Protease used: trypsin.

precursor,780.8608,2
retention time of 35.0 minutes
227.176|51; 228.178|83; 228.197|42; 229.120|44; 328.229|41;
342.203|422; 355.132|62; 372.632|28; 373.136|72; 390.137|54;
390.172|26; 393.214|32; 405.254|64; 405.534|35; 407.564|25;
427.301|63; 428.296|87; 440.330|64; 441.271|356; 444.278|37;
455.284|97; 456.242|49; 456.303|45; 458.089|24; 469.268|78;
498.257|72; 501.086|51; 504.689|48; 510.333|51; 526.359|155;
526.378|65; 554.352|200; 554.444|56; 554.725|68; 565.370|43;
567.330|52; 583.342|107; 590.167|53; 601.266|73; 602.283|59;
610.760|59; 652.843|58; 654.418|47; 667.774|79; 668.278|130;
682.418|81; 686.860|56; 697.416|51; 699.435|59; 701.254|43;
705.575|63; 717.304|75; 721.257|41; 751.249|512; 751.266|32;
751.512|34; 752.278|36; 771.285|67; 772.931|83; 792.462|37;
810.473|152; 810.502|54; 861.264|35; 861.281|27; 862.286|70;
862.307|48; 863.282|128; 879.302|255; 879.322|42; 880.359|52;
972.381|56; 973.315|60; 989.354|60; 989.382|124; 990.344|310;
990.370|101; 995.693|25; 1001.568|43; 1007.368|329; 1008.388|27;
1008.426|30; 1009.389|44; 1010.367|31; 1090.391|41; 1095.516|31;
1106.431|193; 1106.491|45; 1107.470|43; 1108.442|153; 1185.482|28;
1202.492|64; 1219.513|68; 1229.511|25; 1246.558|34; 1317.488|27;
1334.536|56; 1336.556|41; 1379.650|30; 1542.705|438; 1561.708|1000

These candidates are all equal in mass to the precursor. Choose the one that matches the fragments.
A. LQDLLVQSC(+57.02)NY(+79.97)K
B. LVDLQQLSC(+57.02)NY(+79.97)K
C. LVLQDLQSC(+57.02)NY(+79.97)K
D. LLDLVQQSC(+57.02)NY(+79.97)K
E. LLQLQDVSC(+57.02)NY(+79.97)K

LLDLVQQSC(+57.02)NY(+79.97)K (D). Looking at matched b and y ions, we get 6 for A, 4 for B, 5 for C, 14 for D and 6 for E.

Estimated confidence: 99%
Explained peaks: b2 227.176, b3 342.203, y2 390.137, int LDLV 441.271, b4 455.284, int DLVQ 456.242, a5 526.359, b5 554.352, y9-H2O(2+) 601.266, a6 654.418, y10(2+) 667.774, b6 682.418, y5 751.249, b7-H2O 792.462, b7 810.473, y6-H2O 861.281, y6-NH3 862.286, y6 879.302, y7-H2O 989.354, y7-NH3 990.344, y7 1007.368, y8 1106.431, y9-NH3 1202.492, y9 1219.513, y10 1334.536